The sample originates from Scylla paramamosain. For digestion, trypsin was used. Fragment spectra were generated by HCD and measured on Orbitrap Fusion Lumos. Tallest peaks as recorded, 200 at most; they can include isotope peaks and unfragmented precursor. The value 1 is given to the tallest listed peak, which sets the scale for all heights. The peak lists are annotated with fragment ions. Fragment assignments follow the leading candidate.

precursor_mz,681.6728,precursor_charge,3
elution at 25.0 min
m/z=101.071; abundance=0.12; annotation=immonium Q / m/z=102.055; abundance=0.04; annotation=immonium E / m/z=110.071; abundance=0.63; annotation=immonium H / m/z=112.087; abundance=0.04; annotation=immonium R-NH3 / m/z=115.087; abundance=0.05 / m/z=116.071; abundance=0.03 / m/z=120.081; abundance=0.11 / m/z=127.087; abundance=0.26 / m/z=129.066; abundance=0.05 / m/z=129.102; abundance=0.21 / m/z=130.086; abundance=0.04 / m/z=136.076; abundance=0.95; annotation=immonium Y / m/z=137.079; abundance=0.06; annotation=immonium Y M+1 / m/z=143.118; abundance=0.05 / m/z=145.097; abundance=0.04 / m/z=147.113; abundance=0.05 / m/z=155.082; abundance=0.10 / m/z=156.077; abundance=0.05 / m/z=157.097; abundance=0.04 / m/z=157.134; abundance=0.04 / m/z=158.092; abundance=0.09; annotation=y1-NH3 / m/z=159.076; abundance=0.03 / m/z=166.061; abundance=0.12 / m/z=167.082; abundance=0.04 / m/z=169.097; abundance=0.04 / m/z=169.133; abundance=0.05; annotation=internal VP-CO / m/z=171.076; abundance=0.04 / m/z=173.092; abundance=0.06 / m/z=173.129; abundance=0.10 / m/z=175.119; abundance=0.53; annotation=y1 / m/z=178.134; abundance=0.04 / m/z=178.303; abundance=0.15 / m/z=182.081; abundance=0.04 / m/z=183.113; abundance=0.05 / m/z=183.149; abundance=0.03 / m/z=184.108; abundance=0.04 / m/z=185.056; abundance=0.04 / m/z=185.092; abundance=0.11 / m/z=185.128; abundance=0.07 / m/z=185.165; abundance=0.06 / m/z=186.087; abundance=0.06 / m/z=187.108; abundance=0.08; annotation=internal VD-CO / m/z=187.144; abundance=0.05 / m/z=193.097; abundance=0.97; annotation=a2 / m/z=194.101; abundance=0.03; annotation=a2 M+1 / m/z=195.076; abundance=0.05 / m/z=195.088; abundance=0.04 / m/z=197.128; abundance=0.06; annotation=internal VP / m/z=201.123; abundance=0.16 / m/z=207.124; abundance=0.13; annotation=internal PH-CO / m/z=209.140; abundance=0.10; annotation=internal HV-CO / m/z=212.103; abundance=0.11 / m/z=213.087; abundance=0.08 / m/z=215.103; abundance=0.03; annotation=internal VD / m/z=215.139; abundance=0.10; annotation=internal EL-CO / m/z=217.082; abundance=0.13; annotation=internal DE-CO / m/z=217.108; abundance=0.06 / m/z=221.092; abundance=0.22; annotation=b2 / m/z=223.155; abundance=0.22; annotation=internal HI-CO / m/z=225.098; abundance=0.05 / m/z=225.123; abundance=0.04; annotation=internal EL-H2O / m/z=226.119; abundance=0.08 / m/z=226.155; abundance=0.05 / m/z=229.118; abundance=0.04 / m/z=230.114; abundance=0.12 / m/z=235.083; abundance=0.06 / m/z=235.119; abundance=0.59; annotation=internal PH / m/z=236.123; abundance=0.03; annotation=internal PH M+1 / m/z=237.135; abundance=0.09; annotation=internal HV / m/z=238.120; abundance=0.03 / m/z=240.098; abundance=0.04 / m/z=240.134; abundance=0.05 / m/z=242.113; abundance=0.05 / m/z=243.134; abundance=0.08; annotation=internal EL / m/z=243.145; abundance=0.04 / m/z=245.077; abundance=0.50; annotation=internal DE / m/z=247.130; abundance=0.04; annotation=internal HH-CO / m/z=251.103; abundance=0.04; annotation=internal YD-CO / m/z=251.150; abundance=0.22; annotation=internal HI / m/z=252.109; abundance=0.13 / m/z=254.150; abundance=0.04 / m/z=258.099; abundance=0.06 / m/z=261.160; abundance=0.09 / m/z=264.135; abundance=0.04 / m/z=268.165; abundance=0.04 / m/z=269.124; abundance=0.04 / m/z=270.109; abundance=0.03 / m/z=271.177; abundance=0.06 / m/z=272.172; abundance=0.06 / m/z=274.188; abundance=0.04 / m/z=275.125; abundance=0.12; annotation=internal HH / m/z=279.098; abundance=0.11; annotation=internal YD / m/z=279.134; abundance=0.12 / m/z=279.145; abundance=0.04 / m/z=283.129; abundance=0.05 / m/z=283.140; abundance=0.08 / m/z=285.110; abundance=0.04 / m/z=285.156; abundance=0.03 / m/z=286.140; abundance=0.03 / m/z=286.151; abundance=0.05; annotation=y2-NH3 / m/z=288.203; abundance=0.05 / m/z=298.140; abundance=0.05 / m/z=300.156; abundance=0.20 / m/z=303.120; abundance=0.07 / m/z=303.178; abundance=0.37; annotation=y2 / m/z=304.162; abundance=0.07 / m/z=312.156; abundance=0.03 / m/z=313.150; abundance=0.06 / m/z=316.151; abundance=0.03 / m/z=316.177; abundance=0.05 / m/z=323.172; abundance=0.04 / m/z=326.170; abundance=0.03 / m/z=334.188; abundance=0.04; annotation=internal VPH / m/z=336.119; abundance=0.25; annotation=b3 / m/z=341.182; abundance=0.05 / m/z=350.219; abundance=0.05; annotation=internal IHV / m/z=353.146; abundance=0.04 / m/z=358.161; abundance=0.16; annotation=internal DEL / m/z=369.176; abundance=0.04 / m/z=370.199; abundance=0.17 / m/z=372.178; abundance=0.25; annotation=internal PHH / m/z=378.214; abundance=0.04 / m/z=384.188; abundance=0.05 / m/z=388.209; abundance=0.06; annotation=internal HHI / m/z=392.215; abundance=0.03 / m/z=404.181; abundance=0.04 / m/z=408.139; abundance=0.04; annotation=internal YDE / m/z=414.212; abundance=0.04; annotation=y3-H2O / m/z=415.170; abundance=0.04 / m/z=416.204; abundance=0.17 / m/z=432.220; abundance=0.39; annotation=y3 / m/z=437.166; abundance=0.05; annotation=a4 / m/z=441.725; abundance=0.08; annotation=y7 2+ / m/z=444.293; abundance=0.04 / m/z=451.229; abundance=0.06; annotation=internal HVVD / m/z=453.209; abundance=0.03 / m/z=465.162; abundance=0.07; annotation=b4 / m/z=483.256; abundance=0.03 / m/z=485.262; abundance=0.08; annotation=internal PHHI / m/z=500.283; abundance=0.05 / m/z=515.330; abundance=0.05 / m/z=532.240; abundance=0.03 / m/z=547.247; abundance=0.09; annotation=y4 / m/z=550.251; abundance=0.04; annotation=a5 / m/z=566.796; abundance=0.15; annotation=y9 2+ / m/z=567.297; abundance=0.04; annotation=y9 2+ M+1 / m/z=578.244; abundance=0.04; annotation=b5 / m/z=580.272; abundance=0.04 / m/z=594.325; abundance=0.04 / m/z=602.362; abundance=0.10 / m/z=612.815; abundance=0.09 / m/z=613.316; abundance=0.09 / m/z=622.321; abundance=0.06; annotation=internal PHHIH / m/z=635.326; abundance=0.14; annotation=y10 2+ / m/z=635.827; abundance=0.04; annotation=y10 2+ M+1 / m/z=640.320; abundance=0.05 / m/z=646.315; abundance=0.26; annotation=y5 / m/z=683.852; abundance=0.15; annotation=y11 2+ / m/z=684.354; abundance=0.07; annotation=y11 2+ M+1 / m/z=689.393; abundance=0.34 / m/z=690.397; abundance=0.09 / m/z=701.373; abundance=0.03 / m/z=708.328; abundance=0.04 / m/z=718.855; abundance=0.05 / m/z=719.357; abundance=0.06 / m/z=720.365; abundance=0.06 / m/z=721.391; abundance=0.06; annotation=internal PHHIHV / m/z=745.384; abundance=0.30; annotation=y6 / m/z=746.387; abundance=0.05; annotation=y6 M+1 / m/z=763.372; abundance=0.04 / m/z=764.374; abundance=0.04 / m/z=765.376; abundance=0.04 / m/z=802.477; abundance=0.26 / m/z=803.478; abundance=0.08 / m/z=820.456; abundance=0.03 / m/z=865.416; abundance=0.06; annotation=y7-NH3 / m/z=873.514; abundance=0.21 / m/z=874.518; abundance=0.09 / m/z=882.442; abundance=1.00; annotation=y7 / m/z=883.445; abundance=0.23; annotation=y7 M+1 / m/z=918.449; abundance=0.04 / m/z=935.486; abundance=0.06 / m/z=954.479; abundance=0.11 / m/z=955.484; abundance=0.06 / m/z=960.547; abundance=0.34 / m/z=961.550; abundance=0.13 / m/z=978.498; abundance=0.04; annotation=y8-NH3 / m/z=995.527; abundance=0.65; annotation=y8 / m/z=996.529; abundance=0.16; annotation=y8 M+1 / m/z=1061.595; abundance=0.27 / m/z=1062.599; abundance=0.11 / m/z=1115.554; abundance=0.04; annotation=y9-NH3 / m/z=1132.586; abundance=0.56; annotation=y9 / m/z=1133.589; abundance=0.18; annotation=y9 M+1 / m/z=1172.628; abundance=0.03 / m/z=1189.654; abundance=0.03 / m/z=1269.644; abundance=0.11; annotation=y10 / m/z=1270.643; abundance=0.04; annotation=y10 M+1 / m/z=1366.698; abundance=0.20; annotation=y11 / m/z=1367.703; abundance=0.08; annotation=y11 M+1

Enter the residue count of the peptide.
A total of 17 residues.

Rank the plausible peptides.
1. GYDELVPHHIHVVDEQR	99%

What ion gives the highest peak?
Assignment for m/z 882.442: y7, i.e. the last 7 residues (HVVDEQR), charge 1+.

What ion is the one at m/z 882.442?
Assignment for m/z 882.442: y7, i.e. the last 7 residues (HVVDEQR), charge 1+.

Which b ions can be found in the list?
b2, b3, b4 and b5.

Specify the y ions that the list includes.
y1, y2, y3, y4, y5, y6, y7, y8, y9, y10 and y11.